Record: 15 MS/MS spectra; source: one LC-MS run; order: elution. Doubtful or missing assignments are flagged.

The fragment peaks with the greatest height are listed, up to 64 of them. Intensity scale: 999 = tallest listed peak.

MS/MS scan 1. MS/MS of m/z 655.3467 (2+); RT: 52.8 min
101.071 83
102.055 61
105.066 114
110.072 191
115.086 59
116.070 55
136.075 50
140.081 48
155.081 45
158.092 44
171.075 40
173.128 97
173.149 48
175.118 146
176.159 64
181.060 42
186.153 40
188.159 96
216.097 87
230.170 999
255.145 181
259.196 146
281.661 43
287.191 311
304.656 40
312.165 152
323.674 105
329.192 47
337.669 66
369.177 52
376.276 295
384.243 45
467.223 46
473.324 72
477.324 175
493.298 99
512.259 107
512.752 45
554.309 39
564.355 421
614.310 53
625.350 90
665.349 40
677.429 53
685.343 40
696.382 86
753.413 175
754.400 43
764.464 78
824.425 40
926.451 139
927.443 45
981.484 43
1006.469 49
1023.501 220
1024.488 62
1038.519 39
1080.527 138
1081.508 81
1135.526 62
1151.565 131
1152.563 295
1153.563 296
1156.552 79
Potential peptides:
1) [TMT6plex]-GPP[Oxidation]GAAGPMGPR (75%)
Measured neutral mass: 1308.679 Da
What each peak is: y1-NH3 = 158.092 | y1 = 175.118 | intact tag = 230.170 | y2-NH3 = 255.145 | a1 = 259.196 | b1 = 287.191 | y3-NH3 = 312.165 | y3 = 329.192 | b2 = 384.243 | int. PP[Oxidation]GAAG = 467.223 | y11++ = 512.259 | b4 = 554.309 | y6 = 614.310 | b5 = 625.350 | y7 = 685.343 | b6 = 696.382 | b7 = 753.413 | y10 = 926.451 | y11-NH3 = 1006.469 | y11 = 1023.501 | b10 = 1038.519

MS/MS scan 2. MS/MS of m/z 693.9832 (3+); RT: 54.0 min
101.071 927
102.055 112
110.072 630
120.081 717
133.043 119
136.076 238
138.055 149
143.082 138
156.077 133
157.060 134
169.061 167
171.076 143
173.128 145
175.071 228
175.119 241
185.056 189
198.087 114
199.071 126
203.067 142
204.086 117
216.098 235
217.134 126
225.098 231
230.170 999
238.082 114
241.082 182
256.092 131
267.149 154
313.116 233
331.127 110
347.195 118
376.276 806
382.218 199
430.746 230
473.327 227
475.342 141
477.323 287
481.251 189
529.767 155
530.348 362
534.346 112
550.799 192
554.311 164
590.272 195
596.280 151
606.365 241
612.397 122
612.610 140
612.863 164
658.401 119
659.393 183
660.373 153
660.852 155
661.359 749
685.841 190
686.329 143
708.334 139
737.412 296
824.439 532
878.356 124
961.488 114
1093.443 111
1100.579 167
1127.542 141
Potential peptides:
1) DSQETSQLDDHSMETK[TMT6plex] (99%)
PTMs: a TMT 6/10/11-plex tag on K16
Bond coverage: 9 of 15
Measured neutral mass: 2078.928 Da
Order not shown by the fragments: D1-S2, E4-L8
What each peak is: immonium Q = 101.071 | immonium E = 102.055 | immonium H = 110.072 | a2 = 175.071 | b2-H2O = 185.056 | b2 = 203.067 | intact tag = 230.170 | b3-H2O = 313.116 | b3 = 331.127 | y1 = 376.276 | y2 = 477.323 | y6++ = 481.251 | y7-H2O++ = 529.767 | y8++ = 596.280 | y3 = 606.365 | y10-NH3++ = 708.334 | y4 = 737.412 | y5 = 824.439 | y6 = 961.488

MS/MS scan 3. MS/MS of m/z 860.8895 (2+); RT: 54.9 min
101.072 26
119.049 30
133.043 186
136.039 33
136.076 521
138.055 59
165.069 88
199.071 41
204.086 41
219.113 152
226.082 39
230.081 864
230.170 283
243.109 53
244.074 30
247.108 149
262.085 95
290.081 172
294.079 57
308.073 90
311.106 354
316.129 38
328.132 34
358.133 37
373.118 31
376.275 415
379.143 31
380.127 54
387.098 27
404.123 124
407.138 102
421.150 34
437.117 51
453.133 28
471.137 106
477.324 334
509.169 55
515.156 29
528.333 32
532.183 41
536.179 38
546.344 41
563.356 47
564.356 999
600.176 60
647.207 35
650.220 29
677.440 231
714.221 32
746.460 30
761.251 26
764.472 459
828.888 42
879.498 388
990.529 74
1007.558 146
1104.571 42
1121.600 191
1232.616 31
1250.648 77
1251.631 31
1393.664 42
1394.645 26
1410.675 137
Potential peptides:
1) YM[Oxidation]C[Carbamidomethyl]ENQDSISTK[TMT6plex] (99%)
PTMs: oxidation on M2, carbamidomethylation on C3 and a TMT 6/10/11-plex tag on K12
Bond coverage: 10 of 11
Measured neutral mass: 1719.764 Da
Order not shown by the fragments: Y1-M2
What each peak is: immonium Q = 101.072 | immonium C(cam) = 133.043 | immonium Y = 136.076 | intact tag = 230.170 | int. NQ = 243.109 | b2-CH4SO = 247.108 | int. C[Carbamidomethyl]E-CO = 262.085 | int. C[Carbamidomethyl]E = 290.081 | int. M[Oxidation]C[Carbamidomethyl] = 308.073 | b2 = 311.106 | int. NQD = 358.133 | y1 = 376.275 | int. C[Carbamidomethyl]EN = 404.123 | b3-CH4SO = 407.138 | int. M[Oxidation]C[Carbamidomethyl]E = 437.117 | b3 = 471.137 | y2 = 477.324 | int. C[Carbamidomethyl]ENQ = 532.183 | b4-CH4SO = 536.179 | y3-H2O = 546.344 | y3 = 564.356 | b4 = 600.176 | b5-CH4SO = 650.220 | y4 = 677.440 | b5 = 714.221 | y5-H2O = 746.460 | y5 = 764.472 | precursor-CH4SO++ = 828.888 | y6 = 879.498 | y7-NH3 = 990.529 | y7 = 1007.558 | y8-NH3 = 1104.571 | y8 = 1121.600 | y9 = 1250.648 | y10 = 1410.675

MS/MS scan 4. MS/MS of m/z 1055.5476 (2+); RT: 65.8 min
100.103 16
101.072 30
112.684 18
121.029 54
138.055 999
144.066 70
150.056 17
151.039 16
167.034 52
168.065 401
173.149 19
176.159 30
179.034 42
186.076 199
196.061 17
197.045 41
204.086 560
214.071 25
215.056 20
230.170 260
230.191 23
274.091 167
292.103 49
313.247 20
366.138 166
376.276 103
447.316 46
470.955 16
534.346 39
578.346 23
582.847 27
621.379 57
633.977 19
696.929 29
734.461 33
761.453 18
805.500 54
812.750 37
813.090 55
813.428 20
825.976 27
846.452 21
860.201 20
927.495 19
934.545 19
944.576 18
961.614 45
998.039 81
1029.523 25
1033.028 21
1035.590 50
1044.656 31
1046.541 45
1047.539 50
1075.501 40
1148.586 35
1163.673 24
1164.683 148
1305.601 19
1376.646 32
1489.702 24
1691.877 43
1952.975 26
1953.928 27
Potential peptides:
1) DSQEEEK[TMT6plex]TEALSSAK[TMT6plex] (90%)
PTMs: a TMT 6/10/11-plex tag on K7 and a TMT 6/10/11-plex tag on K15
Bond coverage: 12 of 14
Measured neutral mass: 2109.081 Da
Order not shown by the fragments: S2-E4
What each peak is: immonium Q = 101.072 | intact tag = 230.170 | y1 = 376.276 | y2 = 447.316 | y3 = 534.346 | y4 = 621.379 | y9++ = 696.929 | y5 = 734.461 | y10++ = 761.453 | y6 = 805.500 | y11++ = 825.976 | y7 = 934.545 | y14++ = 998.039 | y8 = 1035.590 | precursor-H2O++ = 1046.541 | b7 = 1075.501 | b9 = 1305.601 | b10 = 1376.646

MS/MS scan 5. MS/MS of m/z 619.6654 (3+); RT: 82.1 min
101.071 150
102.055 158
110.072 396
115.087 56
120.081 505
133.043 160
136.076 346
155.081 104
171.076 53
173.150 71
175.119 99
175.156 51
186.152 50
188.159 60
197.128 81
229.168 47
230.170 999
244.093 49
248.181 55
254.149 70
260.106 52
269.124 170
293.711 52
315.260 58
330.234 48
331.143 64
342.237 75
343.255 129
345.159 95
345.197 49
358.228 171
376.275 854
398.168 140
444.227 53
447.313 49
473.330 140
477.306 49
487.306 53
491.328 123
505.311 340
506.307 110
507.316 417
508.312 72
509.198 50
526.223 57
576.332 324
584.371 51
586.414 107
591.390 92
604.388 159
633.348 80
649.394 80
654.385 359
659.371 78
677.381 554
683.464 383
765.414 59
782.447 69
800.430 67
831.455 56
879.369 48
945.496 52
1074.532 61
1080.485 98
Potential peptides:
1) [TMT6plex]-QFATPGNEQFMK[TMT6plex] as its M+1 isotope (99%)
PTMs: a TMT 6/10/11-plex tag on the N-terminus and a TMT 6/10/11-plex tag on K12
Bond coverage: 9 of 11
Measured neutral mass: 1855.974 Da (M+1 peak)
Order not shown by the fragments: F2-A3, P5-G6
What each peak is: immonium Q = 101.071 | immonium E = 102.055 | immonium F = 120.081 | intact tag = 230.170 | int. PGN = 269.124 | a1 = 330.234 | b1 = 358.228 | y1 = 376.275 | int. PGNE = 398.168 | a2 = 477.306 | y2 = 507.316 | int. PGNEQ = 526.223 | b3 = 576.332 | y3 = 654.385 | b4-H2O = 659.371 | b4 = 677.381 | y4-NH3 = 765.414 | y4 = 782.447 | b6 = 831.455 | b7 = 945.496 | b8 = 1074.532

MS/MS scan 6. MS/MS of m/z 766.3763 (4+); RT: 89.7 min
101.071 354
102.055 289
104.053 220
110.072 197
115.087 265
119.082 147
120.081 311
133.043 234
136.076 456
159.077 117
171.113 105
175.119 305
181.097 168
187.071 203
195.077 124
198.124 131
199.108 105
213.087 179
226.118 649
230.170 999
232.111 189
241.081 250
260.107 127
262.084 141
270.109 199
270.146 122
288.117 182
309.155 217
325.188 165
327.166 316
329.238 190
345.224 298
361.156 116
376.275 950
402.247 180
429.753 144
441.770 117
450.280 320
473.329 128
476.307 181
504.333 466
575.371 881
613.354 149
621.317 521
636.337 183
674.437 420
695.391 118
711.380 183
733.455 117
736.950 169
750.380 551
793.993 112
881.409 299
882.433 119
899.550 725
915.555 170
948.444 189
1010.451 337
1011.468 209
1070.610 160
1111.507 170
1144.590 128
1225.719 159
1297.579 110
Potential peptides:
1) [TMT6plex]-VFC[Carbamidomethyl]NMETGETC[Carbamidomethyl]VYP[Oxidation]TQPQVAQK[TMT6plex] as its M+1 isotope (95%)
PTMs: a TMT 6/10/11-plex tag on the N-terminus, carbamidomethylation on C3, carbamidomethylation on C11, oxidation on P14 and a TMT 6/10/11-plex tag on K22
Bond coverage: 13 of 21
Measured neutral mass: 3061.476 Da (M+1 peak)
Order not shown by the fragments: G8-E9, T10-Q16, P17-Q18
What each peak is: immonium Q = 101.071 | immonium E = 102.055 | immonium M = 104.053 | immonium F = 120.081 | immonium C(cam) = 133.043 | immonium Y = 136.076 | int. TG = 159.077 | int. VA = 171.113 | int. GE = 187.071 | int. QP-CO = 198.124 | int. QP = 226.118 | intact tag = 230.170 | int. C[Carbamidomethyl]V-CO = 232.111 | int. C[Carbamidomethyl]V = 260.107 | int. TC[Carbamidomethyl] = 262.084 | int. ETG-H2O = 270.109 | int. ETG = 288.117 | int. TQP-H2O = 309.155 | int. PQV = 325.188 | int. TQP = 327.166 | b1 = 329.238 | int. TC[Carbamidomethyl]V = 361.156 | y1 = 376.275 | y6-NH3++ = 441.770 | y6++ = 450.280 | b2 = 476.307 | y2 = 504.333 | y3 = 575.371 | b3 = 636.337 | y4 = 674.437 | b4 = 750.380 | b5 = 881.409 | y6 = 899.550 | b6 = 1010.451 | b7 = 1111.507 | b9 = 1297.579

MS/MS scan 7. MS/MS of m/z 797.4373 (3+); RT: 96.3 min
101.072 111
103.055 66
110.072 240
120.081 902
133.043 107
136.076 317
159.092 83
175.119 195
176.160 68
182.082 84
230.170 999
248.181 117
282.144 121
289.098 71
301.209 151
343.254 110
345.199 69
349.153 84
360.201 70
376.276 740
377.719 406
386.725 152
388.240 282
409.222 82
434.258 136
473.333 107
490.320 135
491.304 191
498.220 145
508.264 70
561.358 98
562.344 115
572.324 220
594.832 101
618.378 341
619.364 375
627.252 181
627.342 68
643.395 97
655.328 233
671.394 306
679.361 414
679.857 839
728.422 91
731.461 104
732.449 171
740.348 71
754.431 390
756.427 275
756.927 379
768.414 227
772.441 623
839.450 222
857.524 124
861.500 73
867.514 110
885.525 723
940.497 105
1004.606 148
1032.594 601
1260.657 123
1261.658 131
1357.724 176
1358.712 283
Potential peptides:
1) [TMT6plex]-ASPSVTLFPPSSEELGAN[Deamidated]K[TMT6plex] (90%)
PTMs: a TMT 6/10/11-plex tag on the N-terminus, deamidation on N18 and a TMT 6/10/11-plex tag on K19
Bond coverage: 14 of 18
Measured neutral mass: 2389.290 Da
Order not shown by the fragments: P3-S4, P10-E13
What each peak is: immonium F = 120.081 | intact tag = 230.170 | int. PPS = 282.144 | b1 = 301.209 | y1 = 376.276 | b2 = 388.240 | y2 = 491.304 | int. PPSSE = 498.220 | y3 = 562.344 | b4 = 572.324 | y4 = 619.364 | b5 = 671.394 | y11++ = 679.857 | y5 = 732.449 | b6-H2O = 754.431 | b6 = 772.441 | y6 = 861.500 | b7-H2O = 867.514 | b7 = 885.525 | a8 = 1004.606 | b8 = 1032.594 | y10 = 1261.658 | y11 = 1358.712

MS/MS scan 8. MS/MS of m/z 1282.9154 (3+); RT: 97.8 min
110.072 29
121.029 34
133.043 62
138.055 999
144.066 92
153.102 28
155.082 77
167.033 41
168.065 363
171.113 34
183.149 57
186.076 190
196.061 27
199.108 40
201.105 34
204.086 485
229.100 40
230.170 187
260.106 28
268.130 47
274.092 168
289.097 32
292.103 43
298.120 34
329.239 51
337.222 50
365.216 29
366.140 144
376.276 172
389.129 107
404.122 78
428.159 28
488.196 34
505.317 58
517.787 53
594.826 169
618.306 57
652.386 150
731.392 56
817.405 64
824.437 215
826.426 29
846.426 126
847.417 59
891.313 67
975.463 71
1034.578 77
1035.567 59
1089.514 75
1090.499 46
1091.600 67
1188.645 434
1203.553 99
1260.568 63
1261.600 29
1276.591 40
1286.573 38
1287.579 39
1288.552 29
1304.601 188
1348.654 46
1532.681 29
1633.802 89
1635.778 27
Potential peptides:
1) [TMT6plex]-VC[Carbamidomethyl]ELDENNTPM[Oxidation]C[Carbamidomethyl]VC[Carbamidomethyl]QDPTSC[Carbamidomethyl]PGPIGDFEK[TMT6plex] as its M+3 isotope (75%)
2) [TMT6plex]-VC[Carbamidomethyl]ELDENNTP[Oxidation]MC[Carbamidomethyl]VC[Carbamidomethyl]QDPTSC[Carbamidomethyl]PGPIGDFEK[TMT6plex] as its M+3 isotope (20%)
Positional isomers that this scan does not fully resolve.
Measured neutral mass: 3845.724 Da (M+3 peak)
What each peak is (top candidate): immonium C(cam) = 133.043 | intact tag = 230.170 | b1 = 329.239 | int. PGPI = 365.216 | y1 = 376.276 | int. C[Carbamidomethyl]QD = 404.122 | y2 = 505.317 | y7++ = 517.787 | y9++ = 594.826 | b3 = 618.306 | y3 = 652.386 | b4 = 731.392 | y13++ = 817.405 | y5 = 824.437 | b5 = 846.426 | b6 = 975.463 | y7 = 1034.578 | b7 = 1089.514 | y8 = 1091.600 | y9 = 1188.645 | b8 = 1203.553 | precursor-CH4SO+++ = 1260.568 | b9-H2O = 1286.573 | b9-NH3 = 1287.579 | b9 = 1304.601 | y10 = 1348.654 | y13 = 1633.802

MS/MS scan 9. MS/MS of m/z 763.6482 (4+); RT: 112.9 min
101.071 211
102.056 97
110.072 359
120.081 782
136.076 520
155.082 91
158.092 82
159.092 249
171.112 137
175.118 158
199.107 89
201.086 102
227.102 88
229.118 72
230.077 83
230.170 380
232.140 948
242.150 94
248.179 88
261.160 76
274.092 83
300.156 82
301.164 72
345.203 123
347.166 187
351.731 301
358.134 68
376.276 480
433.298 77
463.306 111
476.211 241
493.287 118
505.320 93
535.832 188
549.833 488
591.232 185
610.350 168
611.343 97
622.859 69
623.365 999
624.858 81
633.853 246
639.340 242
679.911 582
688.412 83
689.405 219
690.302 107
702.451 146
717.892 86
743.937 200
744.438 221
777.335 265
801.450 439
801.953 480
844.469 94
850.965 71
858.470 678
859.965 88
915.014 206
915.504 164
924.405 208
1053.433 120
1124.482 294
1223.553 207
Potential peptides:
1) [TMT6plex]-K[TMT6plex]DPEGLFLQDNIVAEFSVDEN[Deamidated]GR (99%)
PTMs: a TMT 6/10/11-plex tag on the N-terminus, a TMT 6/10/11-plex tag on K1 and deamidation on N21
Bond coverage: 19 of 22
Measured neutral mass: 3050.564 Da
Order not shown by the fragments: K1-D2, P3-G5
What each peak is: immonium Q = 101.071 | immonium E = 102.056 | immonium F = 120.081 | y1-NH3 = 158.092 | int. GL = 171.112 | y1 = 175.118 | int. PE-CO = 199.107 | int. AE = 201.086 | int. PE = 227.102 | int. DN = 230.077 | intact tag = 230.170 | y2 = 232.140 | int. LQ = 242.150 | int. LF = 261.160 | int. EGL = 300.156 | y3 = 347.166 | b2++ = 351.731 | int. QDN = 358.134 | y4 = 476.211 | b5++ = 493.287 | b6++ = 549.833 | y5 = 591.232 | b7++ = 623.365 | b8++ = 679.911 | y6 = 690.302 | b2 = 702.451 | b9++ = 743.937 | b9++ iso1 = 744.438 | y7 = 777.335 | b10++ = 801.450 | b10++ iso1 = 801.953 | b11++ = 858.470 | b12++ = 915.014 | y8 = 924.405 | y9 = 1053.433 | y10 = 1124.482 | y11 = 1223.553

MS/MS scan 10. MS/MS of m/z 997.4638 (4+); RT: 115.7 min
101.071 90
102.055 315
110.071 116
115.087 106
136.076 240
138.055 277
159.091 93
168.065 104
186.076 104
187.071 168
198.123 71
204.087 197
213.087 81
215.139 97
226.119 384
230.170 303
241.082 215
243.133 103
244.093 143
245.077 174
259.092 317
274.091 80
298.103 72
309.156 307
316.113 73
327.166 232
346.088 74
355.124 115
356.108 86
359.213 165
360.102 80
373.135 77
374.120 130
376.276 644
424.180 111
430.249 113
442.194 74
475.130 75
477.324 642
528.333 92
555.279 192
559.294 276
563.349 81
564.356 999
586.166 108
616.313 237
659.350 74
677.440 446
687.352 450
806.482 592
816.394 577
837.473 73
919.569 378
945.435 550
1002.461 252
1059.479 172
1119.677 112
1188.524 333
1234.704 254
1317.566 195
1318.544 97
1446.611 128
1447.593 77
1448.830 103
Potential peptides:
1) [TMT6plex]-EAEGAEEGGEEEDDDEEM[Oxidation]DPQTIDSLIELSTK[TMT6plex] as its M+2 isotope (80%)
2) [TMT6plex]-EAEGAEEGGEEEDDDEEMDP[Oxidation]QTIDSLIELSTK[TMT6plex] as its M+2 isotope (10%)
Positional isomers that this scan does not fully resolve.
Measured neutral mass: 3985.826 Da (M+2 peak)
What each peak is (top candidate): immonium Q = 101.071 | immonium E = 102.055 | int. EG = 187.071 | int. PQ-CO = 198.123 | int. DP = 213.087 | int. TI = 215.139 | int. PQ = 226.119 | intact tag = 230.170 | int. EE-H2O = 241.082 | int. IE = 243.133 | int. EGG = 244.093 | int. ED = 245.077 | int. EE = 259.092 | int. EEG-H2O = 298.103 | int. PQT-H2O = 309.156 | int. EEG = 316.113 | int. PQT = 327.166 | int. DDD = 346.088 | int. EED-H2O = 356.108 | b1 = 359.213 | int. EDD = 360.102 | int. EEGG = 373.135 | int. EED = 374.120 | y1 = 376.276 | b2 = 430.249 | int. DPQT = 442.194 | int. EDDD = 475.130 | y2 = 477.324 | int. PQTID = 555.279 | b3 = 559.294 | y3 = 564.356 | b4 = 616.313 | y4 = 677.440 | b5 = 687.352 | y5 = 806.482 | b6 = 816.394 | y13++ = 837.473 | y6 = 919.569 | b7 = 945.435 | b8 = 1002.461 | b9 = 1059.479 | y8 = 1119.677 | b10 = 1188.524 | y9 = 1234.704 | b11 = 1317.566 | b12 = 1446.611 | y11 = 1448.830

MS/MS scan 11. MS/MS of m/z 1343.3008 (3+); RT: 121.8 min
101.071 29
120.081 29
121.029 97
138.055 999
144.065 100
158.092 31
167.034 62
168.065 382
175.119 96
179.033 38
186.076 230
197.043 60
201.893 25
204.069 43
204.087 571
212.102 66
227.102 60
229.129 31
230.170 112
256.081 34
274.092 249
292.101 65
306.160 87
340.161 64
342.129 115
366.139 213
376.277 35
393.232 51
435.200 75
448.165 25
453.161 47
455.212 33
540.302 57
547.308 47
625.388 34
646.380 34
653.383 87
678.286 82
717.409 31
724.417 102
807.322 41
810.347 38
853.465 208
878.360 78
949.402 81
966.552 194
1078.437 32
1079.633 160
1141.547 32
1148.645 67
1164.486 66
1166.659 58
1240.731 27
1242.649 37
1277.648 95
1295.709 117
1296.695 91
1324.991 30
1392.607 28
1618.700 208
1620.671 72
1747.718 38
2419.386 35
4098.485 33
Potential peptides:
1) [TMT6plex]-YFLAELLSEPNQTENDALEPEDLSQAAEQDEMR as its M+3 isotope (90%)
PTMs: a TMT 6/10/11-plex tag on the N-terminus
Bond coverage: 20 of 32
Measured neutral mass: 4026.881 Da (M+3 peak)
Order not shown by the fragments: P10-L18, P20-E21, D22-L23, S24-Q25, Q29-D30
What each peak is: immonium Q = 101.071 | immonium F = 120.081 | y1-NH3 = 158.092 | y1 = 175.119 | intact tag = 230.170 | y2 = 306.160 | int. PNQ = 340.161 | int. PED = 342.129 | b1 = 393.232 | y3 = 435.200 | int. PEDL = 455.212 | b2 = 540.302 | a3 = 625.388 | b3 = 653.383 | y5 = 678.286 | b4 = 724.417 | y6 = 807.322 | b5 = 853.465 | y7 = 878.360 | y8 = 949.402 | b6 = 966.552 | b7 = 1079.633 | b8-H2O = 1148.645 | y10 = 1164.486 | b8 = 1166.659 | b9 = 1295.709 | y12 = 1392.607 | y14 = 1618.700 | y15 = 1747.718

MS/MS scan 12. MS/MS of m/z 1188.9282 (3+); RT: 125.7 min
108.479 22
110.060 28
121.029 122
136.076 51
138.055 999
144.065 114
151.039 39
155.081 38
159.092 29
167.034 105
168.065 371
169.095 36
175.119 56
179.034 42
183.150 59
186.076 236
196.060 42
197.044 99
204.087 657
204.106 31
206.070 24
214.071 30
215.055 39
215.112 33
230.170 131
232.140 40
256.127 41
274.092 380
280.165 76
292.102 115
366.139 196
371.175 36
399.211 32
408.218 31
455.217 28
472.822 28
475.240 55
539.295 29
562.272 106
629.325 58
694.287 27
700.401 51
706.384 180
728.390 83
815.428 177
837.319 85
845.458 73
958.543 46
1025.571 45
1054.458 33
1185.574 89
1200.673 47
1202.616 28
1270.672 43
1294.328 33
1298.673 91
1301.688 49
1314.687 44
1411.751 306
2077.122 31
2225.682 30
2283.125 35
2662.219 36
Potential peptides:
1) [TMT6plex]-MGPNVSPIC[Carbamidomethyl]LP[Oxidation]GTSSEYDPPMGALGLISGWGR as its M+3 isotope (90%)
PTMs: a TMT 6/10/11-plex tag on the N-terminus, carbamidomethylation on C9 and oxidation on P11
Bond coverage: 14 of 31
Measured neutral mass: 3563.763 Da (M+3 peak)
Order not shown by the fragments: M1-N4, P7-I8, P11-D18, P20-A23, G25-I27, G29-W30
What each peak is: immonium Y = 136.076 | immonium W = 159.092 | y1 = 175.119 | y2-NH3 = 215.112 | intact tag = 230.170 | y2 = 232.140 | int. PIC[Carbamidomethyl] = 371.175 | y4 = 475.240 | y5 = 562.272 | b4 = 629.325 | a5 = 700.401 | y14++ = 706.384 | b5 = 728.390 | b6 = 815.428 | y8 = 845.458 | y9 = 958.543 | b8 = 1025.571 | b9 = 1185.574 | b10 = 1298.673 | y13 = 1314.687

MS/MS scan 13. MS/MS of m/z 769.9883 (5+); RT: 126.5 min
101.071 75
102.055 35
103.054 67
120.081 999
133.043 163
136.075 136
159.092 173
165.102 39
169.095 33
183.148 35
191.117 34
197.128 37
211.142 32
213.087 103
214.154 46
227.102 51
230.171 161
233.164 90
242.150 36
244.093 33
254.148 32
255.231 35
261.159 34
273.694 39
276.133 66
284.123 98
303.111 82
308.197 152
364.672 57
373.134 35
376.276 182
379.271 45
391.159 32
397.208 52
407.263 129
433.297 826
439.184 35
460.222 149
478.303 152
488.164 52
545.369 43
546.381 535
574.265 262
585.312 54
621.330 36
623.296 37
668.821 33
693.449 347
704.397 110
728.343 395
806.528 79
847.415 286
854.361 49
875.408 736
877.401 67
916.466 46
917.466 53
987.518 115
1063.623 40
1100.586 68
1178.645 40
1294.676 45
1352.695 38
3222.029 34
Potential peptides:
1) [TMT6plex]-DDNPGFPPLVAPEPDALC[Carbamidomethyl]AAFQDN[Deamidated]EQLFLGK[TMT6plex] as its M+1 isotope (85%)
PTMs: a TMT 6/10/11-plex tag on the N-terminus, carbamidomethylation on C18, deamidation on N24 and a TMT 6/10/11-plex tag on K31
Bond coverage: 12 of 30
Measured neutral mass: 3844.905 Da (M+1 peak)
Order not shown by the fragments: D1-D2, P4-G5, P7-A11, P12-D23, E25-Q26
What each peak is: immonium Q = 101.071 | immonium E = 102.055 | immonium F = 120.081 | immonium C(cam) = 133.043 | int. AP = 169.095 | int. PL-CO = 183.148 | int. PL = 211.142 | int. PD = 213.087 | int. QL-CO = 214.154 | int. PE = 227.102 | intact tag = 230.171 | int. LF-CO = 233.164 | int. QL = 242.150 | int. QD = 244.093 | int. LF = 261.159 | y3++ = 273.694 | int. FQ = 276.133 | int. PDA = 284.123 | int. C[Carbamidomethyl]AA = 303.111 | int. PPL = 308.197 | int. N[Deamidated]EQ = 373.134 | y1 = 376.276 | int. FQD = 391.159 | int. VAPE = 397.208 | int. PPLV = 407.263 | y2 = 433.297 | int. PEPD = 439.184 | b2 = 460.222 | int. PPLVA = 478.303 | int. QDN[Deamidated]E = 488.164 | y3 = 546.381 | b3 = 574.265 | y4 = 693.449 | b5 = 728.343 | y5 = 806.528 | a6 = 847.415 | b6 = 875.408 | y7 = 1063.623 | y8 = 1178.645 | b11 = 1352.695

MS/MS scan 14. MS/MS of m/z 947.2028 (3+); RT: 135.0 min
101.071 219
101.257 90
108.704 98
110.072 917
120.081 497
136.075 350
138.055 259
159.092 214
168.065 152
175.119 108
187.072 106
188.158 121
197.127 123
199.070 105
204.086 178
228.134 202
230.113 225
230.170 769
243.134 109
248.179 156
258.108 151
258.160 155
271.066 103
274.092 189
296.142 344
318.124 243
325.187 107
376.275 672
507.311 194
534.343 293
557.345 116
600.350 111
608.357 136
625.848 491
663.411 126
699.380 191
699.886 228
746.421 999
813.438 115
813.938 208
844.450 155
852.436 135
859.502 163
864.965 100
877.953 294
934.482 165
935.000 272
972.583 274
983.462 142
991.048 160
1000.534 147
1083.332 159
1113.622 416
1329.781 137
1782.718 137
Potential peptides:
1) [TMT6plex]-DVLATN[Deamidated]GVIHFIDELLIPDSAK[TMT6plex] (95%)
PTMs: a TMT 6/10/11-plex tag on the N-terminus, deamidation on N6 and a TMT 6/10/11-plex tag on K22
Bond coverage: 14 of 21
Measured neutral mass: 2838.587 Da
Order not shown by the fragments: D1-L3, A4-N6, G7-V8, I12-D13, S20-A21
What each peak is: immonium H = 110.072 | immonium F = 120.081 | intact tag = 230.170 | int. EL = 243.134 | y4++ = 325.187 | y1 = 376.275 | y3 = 534.343 | b3 = 557.345 | b10++ = 625.848 | b11++ = 699.380 | b11++ iso1 = 699.886 | y5 = 746.421 | b13++ = 813.438 | b13++ iso1 = 813.938 | b6 = 844.450 | y6 = 859.502 | b14++ = 877.953 | b15++ = 934.482 | y7 = 972.583 | b16++ = 991.048 | b8 = 1000.534 | b9 = 1113.622

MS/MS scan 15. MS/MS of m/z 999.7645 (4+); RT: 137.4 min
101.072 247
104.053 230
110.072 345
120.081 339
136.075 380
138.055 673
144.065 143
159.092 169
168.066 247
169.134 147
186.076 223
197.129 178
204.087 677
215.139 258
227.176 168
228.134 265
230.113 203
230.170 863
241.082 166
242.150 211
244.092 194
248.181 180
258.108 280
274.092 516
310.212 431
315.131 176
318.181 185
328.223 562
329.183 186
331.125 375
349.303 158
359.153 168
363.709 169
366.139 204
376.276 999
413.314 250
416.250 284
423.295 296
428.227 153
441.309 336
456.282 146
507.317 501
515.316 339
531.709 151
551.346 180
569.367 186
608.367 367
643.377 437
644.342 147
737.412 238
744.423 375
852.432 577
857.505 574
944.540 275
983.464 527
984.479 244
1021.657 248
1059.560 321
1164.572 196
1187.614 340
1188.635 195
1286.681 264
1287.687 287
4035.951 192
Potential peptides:
1) [TMT6plex]-WVQTLSDQVQEGVLNTQ[Deamidated]VTQELTALMDETMK[TMT6plex] as its M+1 isotope (35%)
2) [TMT6plex]-WVQTLSDQVQ[Deamidated]EGVLNTQVTQELTALMDETMK[TMT6plex] as its M+1 isotope (30%)
3) [TMT6plex]-WVQTLSDQVQEGVLN[Deamidated]TQVTQ[Deamidated]ELTALMDETMK[TMT6plex] (5%)
4) [TMT6plex]-WVQTLSDQVQEGVLN[Deamidated]TQ[Deamidated]VTQELTALMDETMK[TMT6plex] (5%)
Measured neutral mass: 3995.029 Da (M+1 peak)
What each peak is (top candidate): immonium Q = 101.072 | immonium M = 104.053 | immonium W = 159.092 | intact tag = 230.170 | int. QEG = 315.131 | int. VQT = 329.183 | int. SDQ = 331.125 | int. TQE = 359.153 | y1 = 376.276 | b1 = 416.250 | y2 = 507.317 | b2 = 515.316 | y3 = 608.367 | b3 = 643.377 | y4 = 737.412 | b4 = 744.423 | y5 = 852.432 | b5 = 857.505 | b6 = 944.540 | y6 = 983.464 | y15++ = 984.479 | b7 = 1059.560 | b8 = 1187.614 | b9 = 1286.681 | b9 iso1 = 1287.687

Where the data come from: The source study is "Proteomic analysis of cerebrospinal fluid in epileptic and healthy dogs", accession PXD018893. In terms of species, the sample is from Canis lupus familiaris. Sample details: material: cerebrospinal fluid. Proteins were digested with trypsin. The spectra were recorded on Q Exactive Plus.